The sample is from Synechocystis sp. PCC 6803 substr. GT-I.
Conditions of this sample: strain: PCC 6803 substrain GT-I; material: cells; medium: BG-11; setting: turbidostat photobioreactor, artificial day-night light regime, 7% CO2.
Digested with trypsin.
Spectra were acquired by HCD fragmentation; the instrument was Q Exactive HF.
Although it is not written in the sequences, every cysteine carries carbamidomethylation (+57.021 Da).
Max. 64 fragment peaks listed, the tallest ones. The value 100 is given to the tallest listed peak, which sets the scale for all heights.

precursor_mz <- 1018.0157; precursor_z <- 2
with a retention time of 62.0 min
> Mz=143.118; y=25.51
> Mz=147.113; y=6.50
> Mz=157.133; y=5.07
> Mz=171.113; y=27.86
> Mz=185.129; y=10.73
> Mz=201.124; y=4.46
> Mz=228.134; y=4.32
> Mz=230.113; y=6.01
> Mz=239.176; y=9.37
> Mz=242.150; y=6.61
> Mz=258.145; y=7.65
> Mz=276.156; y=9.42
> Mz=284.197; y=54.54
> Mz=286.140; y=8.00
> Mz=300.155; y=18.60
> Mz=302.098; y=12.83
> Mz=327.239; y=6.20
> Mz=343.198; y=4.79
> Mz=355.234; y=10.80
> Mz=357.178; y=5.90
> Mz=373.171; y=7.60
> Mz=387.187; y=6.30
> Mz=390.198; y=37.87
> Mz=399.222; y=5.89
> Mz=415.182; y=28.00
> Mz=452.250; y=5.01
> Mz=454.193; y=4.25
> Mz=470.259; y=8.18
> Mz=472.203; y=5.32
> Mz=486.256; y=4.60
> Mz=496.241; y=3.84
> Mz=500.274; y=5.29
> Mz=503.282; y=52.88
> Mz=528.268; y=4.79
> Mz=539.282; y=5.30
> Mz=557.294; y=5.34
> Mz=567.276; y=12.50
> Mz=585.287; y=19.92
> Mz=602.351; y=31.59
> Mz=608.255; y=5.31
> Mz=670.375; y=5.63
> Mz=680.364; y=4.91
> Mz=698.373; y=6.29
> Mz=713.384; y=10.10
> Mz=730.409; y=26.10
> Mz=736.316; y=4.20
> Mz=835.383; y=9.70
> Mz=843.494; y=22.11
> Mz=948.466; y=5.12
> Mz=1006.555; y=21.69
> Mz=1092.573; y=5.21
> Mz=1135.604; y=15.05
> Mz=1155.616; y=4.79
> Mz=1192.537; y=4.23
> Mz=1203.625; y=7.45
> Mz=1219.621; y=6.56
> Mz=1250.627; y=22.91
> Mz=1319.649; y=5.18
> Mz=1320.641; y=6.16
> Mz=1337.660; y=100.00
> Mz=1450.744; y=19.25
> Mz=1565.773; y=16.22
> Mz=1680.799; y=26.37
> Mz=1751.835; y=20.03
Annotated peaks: y1 +K at 147.113, y2 +E at 276.156, y3 +N at 390.198, y4 +L at 503.282, y5 +V at 602.351, y6 +Q at 730.409, y7 +L at 843.494, y8 +Y at 1006.555, y9 +E at 1135.604, y10 +D at 1250.627, y11 +S at 1337.660, y12 +I at 1450.744, y13 +D at 1565.773, y14 +D at 1680.799, y15 +A at 1751.835, b2 +GI at 171.113, b3 +L at 284.197, b4 +A at 355.234, b5 +D at 470.259, b6 +D at 585.287, b7 +I at 698.373, b11 at 1192.537, y2-H2O at 258.145, y3-NH3 at 373.171, y4-NH3 at 486.256, y6-NH3 at 713.384, y11-H2O at 1319.649, y11-NH3 at 1320.641, b5-H2O at 452.250, b6-H2O at 567.276, b7-H2O at 680.364, a2 at 143.118, a4 at 327.239, a6 at 557.294, a7 at 670.375, LA-CO internal at 157.133, LA internal at 185.129, IS internal at 201.124, QV internal at 228.134, LQ internal at 242.150, LAD internal at 300.155, ADD internal at 302.098, LNE internal at 357.178, LADD internal at 415.182
Peptide call: GILADDISDEYLQVLNEK - near certain, 99%
Modified residues: none
Error: +0.6 ppm
Bonds covered: 16 of 17
Neutral mass: 2034.017 Da
Order taken from the database: G1-I2